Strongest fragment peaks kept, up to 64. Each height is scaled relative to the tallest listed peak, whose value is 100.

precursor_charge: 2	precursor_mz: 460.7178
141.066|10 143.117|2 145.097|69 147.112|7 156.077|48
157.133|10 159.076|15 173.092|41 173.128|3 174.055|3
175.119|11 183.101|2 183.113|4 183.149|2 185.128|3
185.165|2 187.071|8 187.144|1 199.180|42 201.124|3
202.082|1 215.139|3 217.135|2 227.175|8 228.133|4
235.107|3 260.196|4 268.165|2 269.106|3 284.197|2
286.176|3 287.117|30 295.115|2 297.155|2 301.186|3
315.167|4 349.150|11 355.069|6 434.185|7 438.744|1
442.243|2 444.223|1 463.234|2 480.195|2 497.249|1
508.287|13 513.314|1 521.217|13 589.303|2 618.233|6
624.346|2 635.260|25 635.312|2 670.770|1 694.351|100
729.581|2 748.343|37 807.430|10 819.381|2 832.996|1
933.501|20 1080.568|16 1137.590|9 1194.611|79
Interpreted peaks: 156.08 is y1 +H, 287.12 is y2 +M, 434.19 is y3 +F, 521.22 is y4 +S, 635.26 is y5 +N, 748.34 is y6 +L, 819.38 is y7 +A, 173.09 is b2 +TA, 286.18 is b3 +L, 269.11 is y2-H2O, 618.23 is y5-NH3, 268.17 is b3-H2O, 145.10 is a2, 297.16 is internal LNS-H2O, 315.17 is internal LNS, 349.15 is internal NSF
ID: TALNSFMH
Conf.: very strong, 99%
Alternative assignments: none found
Molecular formula: C40H61N11O12S; Monoisotopic mass: 919.4222 Da; Protein: Ribosome quality control complex subunit NEMF (Nemf, Q8CCP0); Protein positions: 1016-1023

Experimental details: Derived from Mus musculus. The peptides come from proteins digested with trypsin. MS/MS acquired on Q Exactive HF. The software merged each recognised isotope cluster into one peak at charge 1.